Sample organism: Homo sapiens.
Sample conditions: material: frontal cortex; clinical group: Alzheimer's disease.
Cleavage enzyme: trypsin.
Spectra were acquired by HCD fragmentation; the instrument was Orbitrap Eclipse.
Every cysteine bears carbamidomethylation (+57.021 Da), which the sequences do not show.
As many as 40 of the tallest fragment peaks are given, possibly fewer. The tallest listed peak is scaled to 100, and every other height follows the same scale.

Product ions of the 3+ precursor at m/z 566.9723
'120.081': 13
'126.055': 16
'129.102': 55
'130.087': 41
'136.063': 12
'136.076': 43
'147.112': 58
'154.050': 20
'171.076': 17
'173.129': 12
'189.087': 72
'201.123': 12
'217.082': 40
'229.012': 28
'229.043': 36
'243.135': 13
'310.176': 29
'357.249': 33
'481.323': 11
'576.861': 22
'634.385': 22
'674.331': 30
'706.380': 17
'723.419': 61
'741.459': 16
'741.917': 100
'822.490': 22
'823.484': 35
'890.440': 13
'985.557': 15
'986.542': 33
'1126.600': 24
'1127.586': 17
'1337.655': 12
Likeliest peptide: SESENIQRPTSLPLK (0.90)
PTMs: none
Precursor mass error: +0.2 ppm
Backbone bonds with an ion: 4 of 14
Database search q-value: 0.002
From protein: Isoform 7 of 3',5'-cyclic-AMP phosphodiesterase 4D (PDE4D, Q08499-11)
Taxon: Homo sapiens
Neutral mass: 1697.895 Da
Annotated peaks: 129.10 (y1-H2O) | 130.09 (y1-NH3) | 147.11 (y1) | 189.09 (a2) | 217.08 (b2) | 357.25 (y3) | 576.86 (y10++) | 741.92 (y13++)